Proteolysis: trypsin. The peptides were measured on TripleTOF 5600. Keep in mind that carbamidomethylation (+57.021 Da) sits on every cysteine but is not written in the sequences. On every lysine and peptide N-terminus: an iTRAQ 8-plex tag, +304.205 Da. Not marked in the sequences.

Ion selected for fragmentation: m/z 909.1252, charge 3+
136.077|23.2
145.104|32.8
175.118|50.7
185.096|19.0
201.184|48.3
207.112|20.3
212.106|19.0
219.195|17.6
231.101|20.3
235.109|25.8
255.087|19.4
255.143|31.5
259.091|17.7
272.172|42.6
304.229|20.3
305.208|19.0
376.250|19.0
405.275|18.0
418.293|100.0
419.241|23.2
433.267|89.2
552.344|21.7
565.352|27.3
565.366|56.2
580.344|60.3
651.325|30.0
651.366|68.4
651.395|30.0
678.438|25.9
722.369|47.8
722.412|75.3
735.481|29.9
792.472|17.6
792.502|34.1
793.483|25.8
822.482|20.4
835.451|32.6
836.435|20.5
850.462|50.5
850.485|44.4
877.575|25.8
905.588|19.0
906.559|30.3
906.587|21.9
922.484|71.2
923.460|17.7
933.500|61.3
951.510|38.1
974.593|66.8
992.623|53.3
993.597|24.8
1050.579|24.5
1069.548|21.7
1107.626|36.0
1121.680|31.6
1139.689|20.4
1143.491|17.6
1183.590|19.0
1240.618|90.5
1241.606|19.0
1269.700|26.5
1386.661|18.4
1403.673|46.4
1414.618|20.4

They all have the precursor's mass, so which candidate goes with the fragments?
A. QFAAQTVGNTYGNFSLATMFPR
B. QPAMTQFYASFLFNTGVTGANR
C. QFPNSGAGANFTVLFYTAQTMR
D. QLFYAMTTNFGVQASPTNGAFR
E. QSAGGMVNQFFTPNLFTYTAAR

Option A: QFAAQTVGNTYGNFSLATMFPR. Count the b and y ions that match: 19 for A, 2 for B, 3 for C, 2 for D and 3 for E.

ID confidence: 99%
Fragment ions: immonium Y 136.077, y1 175.118, internal-FS-CO 207.112, internal-FS 235.109, y2-NH3 255.143, y2 272.172, a1 405.275, y3 419.241, b1 433.267, a2 552.344, b2 580.344, y5 651.325, b3 651.366, y6 722.369, b4 722.412, y7 835.451, b5 850.462, y8 922.484, b6-H2O 933.500, b6 951.510, b7 1050.579, y9 1069.548, b8 1107.626, y10 1183.590, y11 1240.618, y12-NH3 1386.661, y12 1403.673